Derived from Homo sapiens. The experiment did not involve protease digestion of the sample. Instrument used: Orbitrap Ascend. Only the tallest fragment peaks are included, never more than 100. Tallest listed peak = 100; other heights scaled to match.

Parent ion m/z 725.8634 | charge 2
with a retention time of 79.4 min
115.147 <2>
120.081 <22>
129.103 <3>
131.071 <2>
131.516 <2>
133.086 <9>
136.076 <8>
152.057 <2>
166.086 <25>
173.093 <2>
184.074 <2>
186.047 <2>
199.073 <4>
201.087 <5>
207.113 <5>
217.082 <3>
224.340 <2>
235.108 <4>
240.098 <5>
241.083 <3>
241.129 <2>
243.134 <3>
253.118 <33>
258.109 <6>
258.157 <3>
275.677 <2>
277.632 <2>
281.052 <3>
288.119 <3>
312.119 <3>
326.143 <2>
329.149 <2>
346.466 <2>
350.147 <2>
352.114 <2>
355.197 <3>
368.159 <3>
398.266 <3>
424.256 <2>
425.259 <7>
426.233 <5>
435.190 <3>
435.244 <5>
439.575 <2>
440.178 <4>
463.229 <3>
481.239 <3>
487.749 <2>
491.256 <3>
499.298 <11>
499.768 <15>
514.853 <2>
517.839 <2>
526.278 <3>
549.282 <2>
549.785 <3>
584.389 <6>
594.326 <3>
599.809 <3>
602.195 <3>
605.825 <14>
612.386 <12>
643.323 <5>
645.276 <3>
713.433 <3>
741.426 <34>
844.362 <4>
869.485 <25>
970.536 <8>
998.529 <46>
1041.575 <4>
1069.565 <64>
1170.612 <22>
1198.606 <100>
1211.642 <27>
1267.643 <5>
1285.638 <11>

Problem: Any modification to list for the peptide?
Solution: No.

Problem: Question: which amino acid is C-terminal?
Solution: Phenylalanine, i.e. F.

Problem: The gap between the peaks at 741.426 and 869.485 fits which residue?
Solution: Taking the difference yields 128.059, in agreement with glutamine (Q), residue mass 128.059.

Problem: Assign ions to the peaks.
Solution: 166.086 [y1 +F], 253.118 [y2 +S], 258.157 [b2 +TR], 499.298 [b4 +LQ], 612.386 [b5 +L], 741.426 [b6 +E], 869.485 [b7 +Q], 435.244 [b7²⁺], 998.529 [b8 +E], 499.768 [b8²⁺], 1069.565 [b9 +A], 1198.606 [b10 +E], 599.809 [b10²⁺], 1285.638 [b11 +S], 643.323 [b11²⁺], 235.108 [y2-H2O], 435.190 [y4-H2O], 241.129 [b2-NH3], 491.256 [b8-NH3²⁺], 526.278 [b9-H2O²⁺], 584.389 [a5], 713.433 [a6], 970.536 [a8], 1041.575 [a9], 1170.612 [a10], 173.093 [internal-EA-CO], 199.073 [internal-ES-H2O], 201.087 [internal-EA], 217.082 [internal-ES], 240.098 [internal-EQ-H2O], 243.134 [internal-LE], 258.109 [internal-EQ], 288.119 [internal-AES], 120.081 [Imm-F]

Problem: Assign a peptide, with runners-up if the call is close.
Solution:
* TRLQLEQEAESF	0.99

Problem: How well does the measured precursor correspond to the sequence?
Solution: Error in ppm: +1.6 (calculated m/z 725.8623).